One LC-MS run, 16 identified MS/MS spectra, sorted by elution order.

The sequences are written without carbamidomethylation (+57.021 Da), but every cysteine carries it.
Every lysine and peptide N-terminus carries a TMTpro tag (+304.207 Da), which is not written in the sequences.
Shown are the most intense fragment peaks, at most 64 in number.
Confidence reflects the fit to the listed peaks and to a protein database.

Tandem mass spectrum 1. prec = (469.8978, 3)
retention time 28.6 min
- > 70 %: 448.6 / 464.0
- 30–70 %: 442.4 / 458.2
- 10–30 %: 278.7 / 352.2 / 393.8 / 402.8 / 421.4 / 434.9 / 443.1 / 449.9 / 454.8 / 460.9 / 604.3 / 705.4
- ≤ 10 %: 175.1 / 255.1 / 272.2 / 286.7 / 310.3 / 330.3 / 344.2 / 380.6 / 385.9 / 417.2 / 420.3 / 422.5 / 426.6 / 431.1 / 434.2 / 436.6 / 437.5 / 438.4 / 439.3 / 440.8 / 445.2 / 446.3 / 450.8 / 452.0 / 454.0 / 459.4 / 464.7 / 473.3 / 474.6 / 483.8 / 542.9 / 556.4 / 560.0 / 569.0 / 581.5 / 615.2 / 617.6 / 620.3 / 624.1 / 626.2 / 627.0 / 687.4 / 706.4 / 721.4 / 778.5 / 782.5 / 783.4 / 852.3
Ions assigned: y1 = 175.1 | y2 = 272.2 | b2++ = 278.7 | b3++ = 352.2 | b4-H2O++ = 393.8 | b4++ = 402.8 | b1 = 442.4 | precursor-H2O+++ = 464.0 | y4 = 473.3 | y8++ = 483.8 | b2 = 556.4 | b7++ = 569.0 | y5 = 604.3 | y6 = 705.4 | y6 M+1 = 706.4 | y7 = 852.3
Peptide call: HNM(+15.99)TMSNPR (good, 95%)
Theoretical neutral mass: 1406.6719 Da; Error: -0.3 ppm; Cleavages seen: 7 of 8; Neutral mass: 1406.672 Da

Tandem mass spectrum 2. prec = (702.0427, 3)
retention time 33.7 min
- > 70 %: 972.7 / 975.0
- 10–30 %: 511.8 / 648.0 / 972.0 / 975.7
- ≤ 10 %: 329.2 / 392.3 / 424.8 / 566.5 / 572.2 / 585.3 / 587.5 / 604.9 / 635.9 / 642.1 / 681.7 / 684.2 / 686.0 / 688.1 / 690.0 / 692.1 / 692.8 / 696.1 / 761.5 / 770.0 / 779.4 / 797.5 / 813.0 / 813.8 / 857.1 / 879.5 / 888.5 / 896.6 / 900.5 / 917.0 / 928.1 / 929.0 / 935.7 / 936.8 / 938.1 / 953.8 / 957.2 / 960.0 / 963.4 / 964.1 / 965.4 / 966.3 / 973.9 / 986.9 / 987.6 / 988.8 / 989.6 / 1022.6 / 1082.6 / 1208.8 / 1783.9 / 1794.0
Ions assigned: y7++ = 511.8 | y9++ = 604.9 | precursor-H2O+++ = 696.1 | y13++ = 770.0 | b6 = 797.5 | y15++ = 857.1 | b13++ = 888.5 | b9 = 1082.6 | y9 = 1208.8
Peptide call: SSSSGSVGESSSKGPR (good, 90%)
Theoretical neutral mass: 2103.1053 Da; Error: +0.5 ppm; Cleavages seen: 6 of 15; Neutral mass: 2103.106 Da

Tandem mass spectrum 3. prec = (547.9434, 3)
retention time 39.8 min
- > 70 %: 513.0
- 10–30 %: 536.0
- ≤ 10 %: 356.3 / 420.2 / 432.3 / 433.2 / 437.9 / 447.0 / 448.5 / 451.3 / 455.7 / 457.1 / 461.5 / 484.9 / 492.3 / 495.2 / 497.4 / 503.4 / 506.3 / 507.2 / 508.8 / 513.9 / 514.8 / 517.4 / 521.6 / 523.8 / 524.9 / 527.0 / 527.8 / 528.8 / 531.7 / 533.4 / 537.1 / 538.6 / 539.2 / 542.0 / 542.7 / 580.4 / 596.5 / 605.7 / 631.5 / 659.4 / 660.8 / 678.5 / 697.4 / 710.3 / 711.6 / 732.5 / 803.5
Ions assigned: y3 = 432.3 | y4 = 503.4 | b2 = 596.5 | y5 = 631.5 | y6 = 732.5
Peptide call: QYDQATQAQER (good, 90%)
Theoretical neutral mass: 1640.8079 Da; Error: +0.3 ppm; Cleavages seen: 5 of 10; Neutral mass: 1640.808 Da

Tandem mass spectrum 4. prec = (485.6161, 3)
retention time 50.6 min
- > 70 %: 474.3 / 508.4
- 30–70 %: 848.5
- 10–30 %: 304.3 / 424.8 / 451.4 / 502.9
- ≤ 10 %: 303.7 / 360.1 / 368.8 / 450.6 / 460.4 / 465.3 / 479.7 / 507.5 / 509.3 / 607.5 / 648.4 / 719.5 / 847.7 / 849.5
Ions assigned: y3++ = 304.3 | y4++ = 368.8 | b5++ = 424.8 | y1 = 451.4 | b6-H2O++ = 465.3 | b6++ = 474.3 | b7++ = 502.9 | y2 = 508.4 | y2 M+1 = 509.3 | y3 = 607.5 | b3 = 648.4 | b4 = 719.5 | b5 = 848.5 | b5 M+1 = 849.5
Peptide call: VEDAEVGK (firm, 99%)
Theoretical neutral mass: 1453.8274 Da; Error: -0.6 ppm; Cleavages seen: 5 of 7; Neutral mass: 1453.826 Da

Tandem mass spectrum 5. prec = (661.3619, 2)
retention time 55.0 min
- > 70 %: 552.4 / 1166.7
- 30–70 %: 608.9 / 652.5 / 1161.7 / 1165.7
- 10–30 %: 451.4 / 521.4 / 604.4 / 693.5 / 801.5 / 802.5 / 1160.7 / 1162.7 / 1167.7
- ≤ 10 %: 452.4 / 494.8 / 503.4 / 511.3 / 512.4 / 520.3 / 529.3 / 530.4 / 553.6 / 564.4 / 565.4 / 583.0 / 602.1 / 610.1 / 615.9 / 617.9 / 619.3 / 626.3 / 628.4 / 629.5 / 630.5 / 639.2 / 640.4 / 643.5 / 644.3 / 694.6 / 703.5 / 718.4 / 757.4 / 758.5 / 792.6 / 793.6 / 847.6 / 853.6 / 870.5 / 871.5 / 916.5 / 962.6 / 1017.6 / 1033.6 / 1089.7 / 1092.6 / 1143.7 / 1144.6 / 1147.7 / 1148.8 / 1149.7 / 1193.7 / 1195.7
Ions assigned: y4 = 520.3 | b3 = 604.4 | y5 = 619.3 | precursor-H2O++ = 652.5 | b4 = 703.5 | y6 = 718.4 | y7 = 847.6 | b6 = 962.6 | b7 = 1033.6 | b8 = 1147.7 | b8 M+1 = 1148.8
Peptide call: GLEVVCANR (good, 90%)
Theoretical neutral mass: 1320.7145 Da; Error: -3.9 ppm; Cleavages seen: 7 of 8; Neutral mass: 1320.709 Da

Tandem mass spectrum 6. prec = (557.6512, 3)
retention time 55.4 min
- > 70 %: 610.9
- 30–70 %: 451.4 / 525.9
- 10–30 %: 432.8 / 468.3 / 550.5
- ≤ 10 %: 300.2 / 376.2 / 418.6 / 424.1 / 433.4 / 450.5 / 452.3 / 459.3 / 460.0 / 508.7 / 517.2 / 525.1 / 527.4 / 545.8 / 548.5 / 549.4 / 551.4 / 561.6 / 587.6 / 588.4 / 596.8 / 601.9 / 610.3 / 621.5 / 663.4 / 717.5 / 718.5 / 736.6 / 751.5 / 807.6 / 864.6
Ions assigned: b5++ = 432.8 | y1 = 451.4 | y1 M+1 = 452.3 | b6-H2O++ = 459.3 | b6++ = 468.3 | b7++ = 525.9 | y2 = 550.5 | y2 M+1 = 551.4 | b9-H2O++ = 601.9 | b9++ = 610.9 | y3 = 621.5 | y4 = 736.6 | b4 = 751.5 | y5 = 807.6 | b5 = 864.6
Peptide call: GM(+15.99)NQLADAVK (firm, 99%)
Theoretical neutral mass: 1669.9318 Da; Error: -0.0 ppm; Cleavages seen: 6 of 9; Neutral mass: 1669.932 Da

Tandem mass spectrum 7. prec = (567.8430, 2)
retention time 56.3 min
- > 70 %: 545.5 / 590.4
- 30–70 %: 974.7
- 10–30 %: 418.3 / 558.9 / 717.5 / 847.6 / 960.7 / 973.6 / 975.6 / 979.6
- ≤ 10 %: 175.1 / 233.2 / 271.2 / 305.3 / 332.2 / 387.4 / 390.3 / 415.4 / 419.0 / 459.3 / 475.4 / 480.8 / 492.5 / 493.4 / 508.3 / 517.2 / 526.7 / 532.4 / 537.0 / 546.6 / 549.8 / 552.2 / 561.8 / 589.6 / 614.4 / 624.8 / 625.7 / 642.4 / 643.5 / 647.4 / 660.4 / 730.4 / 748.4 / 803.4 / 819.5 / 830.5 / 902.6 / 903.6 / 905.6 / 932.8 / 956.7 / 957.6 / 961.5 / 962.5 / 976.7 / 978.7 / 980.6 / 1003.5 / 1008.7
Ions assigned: y1 = 175.1 | y2-NH3 = 271.2 | b1 = 418.3 | b2 = 475.4 | y5 = 545.5 | y5 M+1 = 546.6 | precursor-H2O++ = 558.9 | b3 = 590.4 | y6-H2O = 642.4 | b4 = 647.4 | y6 = 660.4 | y7 = 717.5 | b5 = 748.4 | b6 = 847.6 | b7 = 960.7 | b7 M+1 = 961.5
Peptide call: LGDGTVIR (firm, 99%)
Theoretical neutral mass: 1133.6729 Da; Error: -1.3 ppm; Cleavages seen: 7 of 7; Neutral mass: 1133.671 Da

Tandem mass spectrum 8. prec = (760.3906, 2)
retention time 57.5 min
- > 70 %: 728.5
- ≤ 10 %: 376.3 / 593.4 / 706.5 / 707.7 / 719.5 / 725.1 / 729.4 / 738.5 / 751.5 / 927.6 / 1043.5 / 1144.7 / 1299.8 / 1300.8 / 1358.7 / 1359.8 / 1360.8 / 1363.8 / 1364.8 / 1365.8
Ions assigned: b1 = 376.3 | precursor-H2O++ = 751.5 | b6 = 927.6 | y10 = 1144.7
Peptide call: ATGYTETM(+15.99)LGR (good, 90%)
Theoretical neutral mass: 1518.7673 Da; Error: -0.4 ppm; Cleavages seen: 2 of 10; Neutral mass: 1518.767 Da

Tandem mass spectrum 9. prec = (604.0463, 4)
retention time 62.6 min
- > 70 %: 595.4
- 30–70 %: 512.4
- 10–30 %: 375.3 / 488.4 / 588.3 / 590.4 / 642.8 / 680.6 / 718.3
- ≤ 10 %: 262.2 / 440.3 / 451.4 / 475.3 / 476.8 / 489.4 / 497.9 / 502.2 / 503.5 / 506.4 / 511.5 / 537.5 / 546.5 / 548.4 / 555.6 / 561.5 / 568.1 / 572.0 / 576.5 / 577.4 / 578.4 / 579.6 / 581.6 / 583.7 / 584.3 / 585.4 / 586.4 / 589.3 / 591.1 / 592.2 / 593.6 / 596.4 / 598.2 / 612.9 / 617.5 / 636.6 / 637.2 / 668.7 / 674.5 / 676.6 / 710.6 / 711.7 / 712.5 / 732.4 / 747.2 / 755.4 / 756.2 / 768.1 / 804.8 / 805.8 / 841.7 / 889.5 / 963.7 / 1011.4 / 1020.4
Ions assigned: y2 = 262.2 | y3 = 375.3 | y4 = 488.4 | y4 M+1 = 489.4 | y8++ = 497.9 | b7++ = 512.4 | y6 = 732.4
Peptide call: LQPHDGAPSPDDM(+15.99)DELLSR (firm, 99%)
Theoretical neutral mass: 2412.1552 Da; Error: +0.4 ppm; Cleavages seen: 6 of 18; Neutral mass: 2412.156 Da

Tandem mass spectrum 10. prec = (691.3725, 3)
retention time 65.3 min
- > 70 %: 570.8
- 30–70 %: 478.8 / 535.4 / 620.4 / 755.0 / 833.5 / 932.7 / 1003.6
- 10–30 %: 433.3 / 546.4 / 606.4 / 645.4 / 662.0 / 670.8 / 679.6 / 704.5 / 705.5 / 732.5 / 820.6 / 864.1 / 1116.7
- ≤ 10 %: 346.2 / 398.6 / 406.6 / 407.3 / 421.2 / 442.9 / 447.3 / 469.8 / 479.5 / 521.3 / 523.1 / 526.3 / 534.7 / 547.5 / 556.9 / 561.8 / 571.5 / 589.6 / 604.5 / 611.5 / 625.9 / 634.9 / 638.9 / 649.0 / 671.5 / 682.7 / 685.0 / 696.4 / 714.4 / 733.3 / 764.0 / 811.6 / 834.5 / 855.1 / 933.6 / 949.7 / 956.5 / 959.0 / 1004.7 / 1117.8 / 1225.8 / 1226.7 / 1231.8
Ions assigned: y3 = 346.2 | y4 = 433.3 | a2 = 447.3 | b6++ = 478.8 | b7++ = 535.4 | y5 = 546.4 | y5 M+1 = 547.5 | b8++ = 570.8 | b9++ = 620.4 | y6 = 645.4 | b10-H2O++ = 662.0 | b10++ = 670.8 | b4 = 704.5 | y7 = 732.5 | y7 M+1 = 733.3 | b12-H2O++ = 755.0 | b12++ = 764.0 | b13++ = 820.6 | y8 = 833.5 | y8 M+1 = 834.5 | b14-H2O++ = 855.1 | b14++ = 864.1 | y9 = 932.7 | y9 M+1 = 933.6 | b6 = 956.5 | y10 = 1003.6 | y10 M+1 = 1004.7 | y11 = 1116.7 | y11 M+1 = 1117.8 | y12 = 1231.8
Peptide call: AVNDHDLAVTSVLSGNR (firm, 99%)
Theoretical neutral mass: 2071.0983 Da; Error: -1.3 ppm; Cleavages seen: 11 of 16; Neutral mass: 2071.096 Da

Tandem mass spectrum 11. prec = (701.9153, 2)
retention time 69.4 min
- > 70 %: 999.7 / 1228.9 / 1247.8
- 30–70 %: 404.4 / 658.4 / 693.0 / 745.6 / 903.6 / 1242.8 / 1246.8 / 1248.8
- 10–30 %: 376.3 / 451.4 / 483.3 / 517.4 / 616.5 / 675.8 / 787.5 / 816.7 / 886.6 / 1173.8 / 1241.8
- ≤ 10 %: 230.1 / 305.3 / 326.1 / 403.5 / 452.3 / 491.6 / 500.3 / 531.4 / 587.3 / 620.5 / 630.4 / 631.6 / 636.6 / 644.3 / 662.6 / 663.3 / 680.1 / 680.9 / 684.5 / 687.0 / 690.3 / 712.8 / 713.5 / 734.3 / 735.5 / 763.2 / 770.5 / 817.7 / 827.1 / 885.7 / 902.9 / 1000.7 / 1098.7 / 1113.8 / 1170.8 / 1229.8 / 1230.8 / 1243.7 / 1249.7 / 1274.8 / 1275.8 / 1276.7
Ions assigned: a1 = 376.3 | b1 = 404.4 | y4-NH3 = 483.3 | y4 = 500.3 | b2 = 517.4 | y5 = 587.3 | b3 = 616.5 | y6 = 658.4 | precursor-H2O++ = 693.0 | b4 = 745.6 | y7-NH3 = 770.5 | y7 = 787.5 | b5 = 816.7 | b5 M+1 = 817.7 | b6-H2O = 885.7 | y8 = 886.6 | b6 = 903.6 | y9 = 999.7 | b7 = 1000.7 | b8 = 1113.8 | b9 = 1228.9 | b9 M+1 = 1229.8
Peptide call: VLVEASPLDR (firm, 99%)
Theoretical neutral mass: 1401.8152 Da; Error: +0.6 ppm; Cleavages seen: 9 of 9; Neutral mass: 1401.816 Da

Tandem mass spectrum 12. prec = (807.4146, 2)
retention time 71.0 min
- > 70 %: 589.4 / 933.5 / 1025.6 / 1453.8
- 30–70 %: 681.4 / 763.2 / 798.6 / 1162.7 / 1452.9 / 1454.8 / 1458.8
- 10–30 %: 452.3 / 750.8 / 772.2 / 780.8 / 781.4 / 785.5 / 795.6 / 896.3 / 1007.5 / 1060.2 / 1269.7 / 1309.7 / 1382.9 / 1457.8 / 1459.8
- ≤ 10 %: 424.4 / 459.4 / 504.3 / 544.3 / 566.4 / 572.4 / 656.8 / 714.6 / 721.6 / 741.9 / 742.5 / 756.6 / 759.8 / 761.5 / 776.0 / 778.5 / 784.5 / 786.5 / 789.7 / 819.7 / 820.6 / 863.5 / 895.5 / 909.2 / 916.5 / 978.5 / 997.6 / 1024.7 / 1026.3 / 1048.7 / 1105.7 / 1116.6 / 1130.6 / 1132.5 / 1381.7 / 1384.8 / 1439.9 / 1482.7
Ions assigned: a1 = 424.4 | b1 = 452.3 | y10-H2O++ = 544.3 | b3 = 566.4 | y5-NH3 = 572.4 | y5 = 589.4 | b4 = 681.4 | b5-NH3 = 778.5 | b5 = 795.6 | precursor-H2O++ = 798.6 | y8-NH3 = 916.5 | y8 = 933.5 | a7 = 997.6 | b7-H2O = 1007.5 | b7 = 1025.6 | y9 = 1048.7 | y10 = 1105.7 | y11 = 1162.7 | b9 = 1269.7 | b10 = 1382.9 | b11 = 1439.9
Peptide call: FGGDNTEPFLGR (firm, 99%)
Theoretical neutral mass: 1612.8170 Da; Error: -1.5 ppm; Cleavages seen: 9 of 11; Neutral mass: 1612.815 Da

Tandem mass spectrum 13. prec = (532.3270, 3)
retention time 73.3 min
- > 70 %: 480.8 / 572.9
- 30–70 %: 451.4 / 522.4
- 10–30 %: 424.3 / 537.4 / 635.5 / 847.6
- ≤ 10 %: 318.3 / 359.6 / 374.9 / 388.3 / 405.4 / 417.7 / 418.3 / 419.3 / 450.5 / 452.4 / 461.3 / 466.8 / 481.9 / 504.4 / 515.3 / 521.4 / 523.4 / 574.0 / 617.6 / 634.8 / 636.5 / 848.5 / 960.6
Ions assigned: y3++ = 318.3 | b1 = 419.3 | b5++ = 424.3 | y1 = 451.4 | y1 M+1 = 452.4 | b6++ = 480.8 | y2 = 522.4 | y2 M+1 = 523.4 | b7++ = 537.4 | b8++ = 572.9 | y3 = 635.5 | y3 M+1 = 636.5 | b5 = 847.6 | b5 M+1 = 848.5 | b6 = 960.6
Peptide call: NVAEEIIAK (firm, 99%)
Theoretical neutral mass: 1593.9587 Da; Error: +0.3 ppm; Cleavages seen: 5 of 8; Neutral mass: 1593.959 Da

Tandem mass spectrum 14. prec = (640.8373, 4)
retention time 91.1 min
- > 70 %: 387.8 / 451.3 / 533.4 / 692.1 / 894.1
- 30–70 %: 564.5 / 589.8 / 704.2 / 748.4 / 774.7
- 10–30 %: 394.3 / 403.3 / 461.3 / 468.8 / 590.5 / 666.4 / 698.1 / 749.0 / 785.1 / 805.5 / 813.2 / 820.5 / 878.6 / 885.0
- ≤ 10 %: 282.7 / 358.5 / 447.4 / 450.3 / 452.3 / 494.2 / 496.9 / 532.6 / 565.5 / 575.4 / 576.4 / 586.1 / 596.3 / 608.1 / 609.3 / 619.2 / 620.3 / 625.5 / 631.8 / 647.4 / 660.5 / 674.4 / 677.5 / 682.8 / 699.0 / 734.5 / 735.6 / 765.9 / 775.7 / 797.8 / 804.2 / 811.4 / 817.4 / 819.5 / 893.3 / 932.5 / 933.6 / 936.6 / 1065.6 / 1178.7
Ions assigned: y4++ = 387.8 | b6++ = 403.3 | b2 = 447.4 | y1 = 451.3 | y1 M+1 = 452.3 | y5++ = 461.3 | b7++ = 468.8 | y6++ = 496.9 | b8++ = 533.4 | y2 = 564.5 | y2 M+1 = 565.5 | b3 = 576.4 | b9++ = 589.8 | b10++ = 647.4 | y3-NH3 = 660.5 | y3 = 677.5 | y9++ = 692.1 | b5 = 734.5 | y10++ = 748.4 | y4 = 774.7 | y4 M+1 = 775.7 | b12++ = 785.1 | b6 = 805.5 | y11++ = 813.2 | b13++ = 820.5 | y12++ = 878.6 | b14-H2O++ = 885.0 | b14++ = 894.1 | b7 = 936.6 | b8 = 1065.6 | b9 = 1178.7
Peptide call: AAEGTAMELDDCAFPLLK (firm, 99%)
Theoretical neutral mass: 2559.3210 Da; Error: -0.4 ppm; Cleavages seen: 14 of 17; Neutral mass: 2559.320 Da

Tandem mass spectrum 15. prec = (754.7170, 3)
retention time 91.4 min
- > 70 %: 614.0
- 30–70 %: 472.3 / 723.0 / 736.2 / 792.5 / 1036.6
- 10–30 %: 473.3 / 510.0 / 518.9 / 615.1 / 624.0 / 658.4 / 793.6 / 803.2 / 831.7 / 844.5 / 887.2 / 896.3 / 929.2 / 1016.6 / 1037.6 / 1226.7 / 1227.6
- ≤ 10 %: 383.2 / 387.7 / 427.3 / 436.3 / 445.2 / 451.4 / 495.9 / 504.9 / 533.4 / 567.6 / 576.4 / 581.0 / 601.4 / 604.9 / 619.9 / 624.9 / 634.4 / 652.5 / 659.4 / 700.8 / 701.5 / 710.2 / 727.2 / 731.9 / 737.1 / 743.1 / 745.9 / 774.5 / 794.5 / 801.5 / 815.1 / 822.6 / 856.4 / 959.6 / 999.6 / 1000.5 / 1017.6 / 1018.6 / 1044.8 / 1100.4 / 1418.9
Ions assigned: y4 = 472.3 | y4 M+1 = 473.3 | b7++ = 518.9 | b2 = 533.4 | b8++ = 567.6 | y5 = 601.4 | y11-H2O++ = 604.9 | y11++ = 614.0 | b9++ = 624.0 | b3 = 634.4 | b10++ = 652.5 | y6 = 658.4 | y6 M+1 = 659.4 | y13++ = 736.2 | b5-H2O = 774.5 | b5 = 792.5 | b5 M+1 = 793.6 | b12++ = 803.2 | y15++ = 815.1 | b13-H2O++ = 822.6 | b13++ = 831.7 | y7 = 844.5 | b14-H2O++ = 887.2 | b14++ = 896.3 | y8 = 959.6 | y9 = 1016.6 | y9 M+1 = 1017.6 | b7 = 1036.6 | b7 M+1 = 1037.6 | b17++ = 1044.8 | y11 = 1226.7 | y11 M+1 = 1227.6 | b11 = 1418.9
Peptide call: DLTGTPFPLGDWGEPAER (firm, 99%)
Theoretical neutral mass: 2261.1289 Da; Error: +0.1 ppm; Cleavages seen: 12 of 17; Neutral mass: 2261.129 Da

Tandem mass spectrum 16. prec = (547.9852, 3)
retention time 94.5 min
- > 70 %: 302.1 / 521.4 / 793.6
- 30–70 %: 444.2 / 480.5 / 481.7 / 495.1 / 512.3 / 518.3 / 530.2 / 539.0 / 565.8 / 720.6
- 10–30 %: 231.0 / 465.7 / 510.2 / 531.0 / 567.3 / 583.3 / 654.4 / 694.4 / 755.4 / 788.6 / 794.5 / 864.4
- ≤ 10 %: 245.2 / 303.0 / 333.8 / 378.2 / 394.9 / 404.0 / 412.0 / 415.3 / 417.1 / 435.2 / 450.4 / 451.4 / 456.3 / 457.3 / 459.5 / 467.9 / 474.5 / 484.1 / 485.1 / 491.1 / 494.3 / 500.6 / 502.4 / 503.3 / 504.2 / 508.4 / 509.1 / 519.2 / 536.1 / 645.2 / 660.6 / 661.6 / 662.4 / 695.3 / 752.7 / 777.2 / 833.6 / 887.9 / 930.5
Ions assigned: y4 = 415.3 | y5-H2O = 494.3 | b7++ = 495.1 | y5 = 512.3 | b8-H2O++ = 521.4 | b8++ = 530.2 | b9++ = 565.8 | y6 = 583.3 | y7 = 654.4 | b12++ = 720.6 | y8 = 755.4 | b13++ = 777.2 | b5 = 788.6
Peptide call: LAELGVTAAPDPLA (good, 90%)
Theoretical neutral mass: 1640.9310 Da; Error: +1.7 ppm; Cleavages seen: 8 of 13; Neutral mass: 1640.934 Da

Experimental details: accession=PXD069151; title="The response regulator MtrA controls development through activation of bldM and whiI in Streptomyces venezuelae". This sample is of Streptomyces venezuelae origin. Recorded for this sample: strain: NRRL B-65442; material: mycelium from agar colonies; time: 5 days; mixed channels: wild type and mtrA deletion, each on MYM agar and R2YE agar; genome: NZ_CP018074.1. The peptides result from digestion with trypsin. Peptides were fragmented with CID and the spectra were recorded on Orbitrap Eclipse. Fragment masses are of low resolution, good to about 0.5 m/z.